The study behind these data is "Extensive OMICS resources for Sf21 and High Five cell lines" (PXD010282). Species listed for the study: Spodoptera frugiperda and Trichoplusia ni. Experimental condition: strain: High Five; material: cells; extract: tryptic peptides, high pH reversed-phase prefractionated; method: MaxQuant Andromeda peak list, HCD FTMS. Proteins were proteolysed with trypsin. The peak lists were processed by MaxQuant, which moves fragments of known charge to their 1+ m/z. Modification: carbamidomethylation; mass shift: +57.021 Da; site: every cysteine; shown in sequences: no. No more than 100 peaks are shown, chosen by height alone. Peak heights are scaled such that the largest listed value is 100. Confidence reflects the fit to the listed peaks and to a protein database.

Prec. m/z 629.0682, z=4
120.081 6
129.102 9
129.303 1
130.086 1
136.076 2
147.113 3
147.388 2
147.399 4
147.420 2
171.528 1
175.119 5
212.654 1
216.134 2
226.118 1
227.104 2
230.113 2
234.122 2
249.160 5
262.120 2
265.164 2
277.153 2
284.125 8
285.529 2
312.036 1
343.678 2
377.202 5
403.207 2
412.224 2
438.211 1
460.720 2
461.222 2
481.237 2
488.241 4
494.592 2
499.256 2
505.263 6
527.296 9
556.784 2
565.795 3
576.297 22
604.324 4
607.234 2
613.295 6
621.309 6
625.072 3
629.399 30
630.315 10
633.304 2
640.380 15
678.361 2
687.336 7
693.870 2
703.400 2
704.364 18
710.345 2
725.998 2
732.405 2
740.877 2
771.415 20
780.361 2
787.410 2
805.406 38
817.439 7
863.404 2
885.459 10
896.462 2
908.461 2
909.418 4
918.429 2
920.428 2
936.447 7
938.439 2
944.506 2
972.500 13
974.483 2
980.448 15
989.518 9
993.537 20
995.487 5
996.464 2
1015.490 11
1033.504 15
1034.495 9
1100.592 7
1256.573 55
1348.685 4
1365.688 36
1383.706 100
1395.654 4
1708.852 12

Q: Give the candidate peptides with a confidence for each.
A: QRLELMNSKPEGPPMTQAQTEK - very high, 98%

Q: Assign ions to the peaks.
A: y1 (147.113) | y3 (377.202) | y4 (505.263) | y5 (576.297) | y6 (704.364) | y7 (805.406) | y7(2+) (403.207) | y8 (936.447) | y9 (1033.504) | b4 (527.296) | b5 (640.380) | b6 (771.415) | b7 (885.459) | b8 (972.500) | b9 (1100.592) | b12 (1383.706) | b13(2+) (740.877) | b15 (1708.852) | y1-18 (129.102) | y1-17 (130.086) | y4-17 (488.241) | y6-17 (687.336) | y6-18(2+) (343.678) | y8-18 (918.429) | y9-18 (1015.490) | y10-18(2+) (556.784) | y13-18 (1395.654) | y16-17(2+) (863.404) | b12-18 (1365.688) | b16-18(2+) (896.462) | a8 (944.506) | internal SK (216.134) | internal PE (227.104) | internal TQ (230.113) | internal PEG (284.125) | internal MNSK (461.222)

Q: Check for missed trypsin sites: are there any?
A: n = 1; after R2.

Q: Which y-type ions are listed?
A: y1, y3, y4, y5, y6, y7, y8 and y9.

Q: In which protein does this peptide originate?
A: Luc7-like protein 3 (LOC113491856, A0A7E5V962, Trichoplusia ni), residues 108 to 129.